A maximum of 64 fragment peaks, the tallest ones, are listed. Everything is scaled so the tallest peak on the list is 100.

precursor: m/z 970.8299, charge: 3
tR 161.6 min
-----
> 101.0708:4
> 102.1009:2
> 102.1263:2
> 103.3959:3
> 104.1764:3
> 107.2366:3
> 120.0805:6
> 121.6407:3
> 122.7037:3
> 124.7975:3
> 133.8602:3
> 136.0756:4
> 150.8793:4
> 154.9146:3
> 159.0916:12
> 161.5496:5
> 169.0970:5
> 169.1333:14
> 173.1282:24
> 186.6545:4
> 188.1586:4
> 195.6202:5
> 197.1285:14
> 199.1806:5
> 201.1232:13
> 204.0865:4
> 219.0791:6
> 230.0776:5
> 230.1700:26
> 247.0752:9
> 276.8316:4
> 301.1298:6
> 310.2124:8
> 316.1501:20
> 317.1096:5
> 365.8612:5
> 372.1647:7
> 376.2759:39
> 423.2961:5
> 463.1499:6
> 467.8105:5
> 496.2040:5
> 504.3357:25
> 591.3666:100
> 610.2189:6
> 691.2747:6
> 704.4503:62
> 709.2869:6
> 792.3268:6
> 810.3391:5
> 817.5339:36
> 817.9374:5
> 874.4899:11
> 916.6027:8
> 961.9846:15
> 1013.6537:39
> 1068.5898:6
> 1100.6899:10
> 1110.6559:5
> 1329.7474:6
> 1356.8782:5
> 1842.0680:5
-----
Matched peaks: 376.28: y1 +K[+229.1629] | 504.34: y2 +Q | 591.37: y3 +S | 704.45: y4 +I | 817.53: y5 +L | 916.60: y6 +V | 1013.65: y7 +P | 1100.69: y8 +S | 1329.75: y10 +ND | 201.12: b2 +TV | 316.15: b3 +D | 810.34: b7 | 792.33: b7-H2O | 173.13: a2 | 169.13: int(PV-CO) | 197.13: int(PV) | 219.08: int(DM-CO) | 230.08: int(ND) | 247.08: int(DM) | 301.13: int(NW) | 310.21: int(PVL) | 317.11: int(NDS) | 372.16: int(NWA) | 423.30: int(PVLI) | 463.15: int(DMTD) | 101.07: immonium Q | 120.08: immonium F | 159.09: immonium W | 230.17: intact tag
Possible identities:
  TVDMTDFVNWATSLNDSPVLISQK[+229.1629]	0.99
Precursor mass error: -0.2 ppm; Explained intensity: 77%; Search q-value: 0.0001; Source protein: Complement component C9 (C9, A0ABI8A5A3); Precursor neutral mass: 2909.468 Da; Residues whose order the peaks leave open: T1-V2, M4-F7, V8-L14, N15-D16

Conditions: The sample is from Felis catus. The peptides come from proteins digested with trypsin. Run on Orbitrap Fusion Lumos.